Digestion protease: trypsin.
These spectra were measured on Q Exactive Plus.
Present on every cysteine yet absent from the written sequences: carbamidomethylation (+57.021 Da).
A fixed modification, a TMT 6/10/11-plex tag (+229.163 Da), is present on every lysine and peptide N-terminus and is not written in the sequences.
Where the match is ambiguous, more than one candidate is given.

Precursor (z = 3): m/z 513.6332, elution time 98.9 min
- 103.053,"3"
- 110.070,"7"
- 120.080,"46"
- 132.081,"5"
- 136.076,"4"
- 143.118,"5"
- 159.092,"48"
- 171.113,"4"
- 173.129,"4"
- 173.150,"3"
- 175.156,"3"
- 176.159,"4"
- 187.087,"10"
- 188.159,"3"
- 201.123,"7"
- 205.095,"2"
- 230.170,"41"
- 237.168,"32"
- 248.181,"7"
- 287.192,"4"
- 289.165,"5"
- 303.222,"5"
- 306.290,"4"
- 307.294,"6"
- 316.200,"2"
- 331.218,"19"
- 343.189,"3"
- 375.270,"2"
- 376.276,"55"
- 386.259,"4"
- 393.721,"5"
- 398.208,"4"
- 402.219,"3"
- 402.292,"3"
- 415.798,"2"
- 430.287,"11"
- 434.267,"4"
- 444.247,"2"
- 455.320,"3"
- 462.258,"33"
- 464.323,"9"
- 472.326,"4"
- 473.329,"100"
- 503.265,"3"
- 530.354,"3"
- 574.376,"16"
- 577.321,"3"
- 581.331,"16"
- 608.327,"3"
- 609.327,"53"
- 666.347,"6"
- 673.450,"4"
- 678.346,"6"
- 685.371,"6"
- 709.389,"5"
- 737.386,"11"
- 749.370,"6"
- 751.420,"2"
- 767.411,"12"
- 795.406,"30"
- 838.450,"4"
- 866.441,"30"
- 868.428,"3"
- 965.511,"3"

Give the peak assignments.
- y1, 376.276
- y2, 473.329
- y2^2, 237.168
- y3, 574.376
- y4, 673.450
- b1, 331.218
- b2, 462.258
- b3, 609.327
- b4, 795.406
- b5, 866.441
- b6, 965.511
- y2-18, 455.320
- b2-18, 444.247
- a1, 303.222
- a2, 434.267
- a3, 581.331
- a4, 767.411
- a5, 838.450
- int AV-28, 143.118
- int AV, 171.113
- int VT-28, 173.129
- int VT, 201.123
- imm F, 120.080
- imm W, 159.092
- cleaved tag, 230.170

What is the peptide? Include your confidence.
- TMFWAVTPK | 0.99

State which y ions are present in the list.
y1, y2, y3 and y4.

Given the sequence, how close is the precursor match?
The m/z should be 513.6317 in theory, so the error is +2.9 ppm.